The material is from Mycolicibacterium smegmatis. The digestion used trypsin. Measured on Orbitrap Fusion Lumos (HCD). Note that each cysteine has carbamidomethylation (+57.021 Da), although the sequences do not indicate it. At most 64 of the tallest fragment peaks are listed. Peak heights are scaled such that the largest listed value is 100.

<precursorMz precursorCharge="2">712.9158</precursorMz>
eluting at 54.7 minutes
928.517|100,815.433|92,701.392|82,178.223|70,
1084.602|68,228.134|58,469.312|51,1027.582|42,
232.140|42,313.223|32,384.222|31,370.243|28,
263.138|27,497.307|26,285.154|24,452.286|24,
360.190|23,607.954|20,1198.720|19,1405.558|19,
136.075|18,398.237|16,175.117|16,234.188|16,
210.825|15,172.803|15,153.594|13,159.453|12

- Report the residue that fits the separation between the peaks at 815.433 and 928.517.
  The difference is 113.084, which corresponds to leucine or isoleucine (L/I), residue mass 113.084.

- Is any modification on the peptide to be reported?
  Nope.

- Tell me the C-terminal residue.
  R, arginine.

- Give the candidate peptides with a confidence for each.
  LGGLGVLNGEGLIGR (confidence 99%)

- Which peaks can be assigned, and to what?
  m/z 175.12: y_1
m/z 228.13: b_3
m/z 232.14: y_2
m/z 285.15: int. LNG
m/z 370.24: a_5
m/z 384.22: int. GVLN
m/z 398.24: b_5
m/z 469.31: a_6
m/z 497.31: b_6
m/z 701.39: y_7
m/z 815.43: y_8
m/z 928.52: y_9
m/z 1027.58: y_10
m/z 1084.60: y_11

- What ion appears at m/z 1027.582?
  For m/z 1027.582, the assignment is y_10: the last 10 residues (VLNGEGLIGR), charge 1+.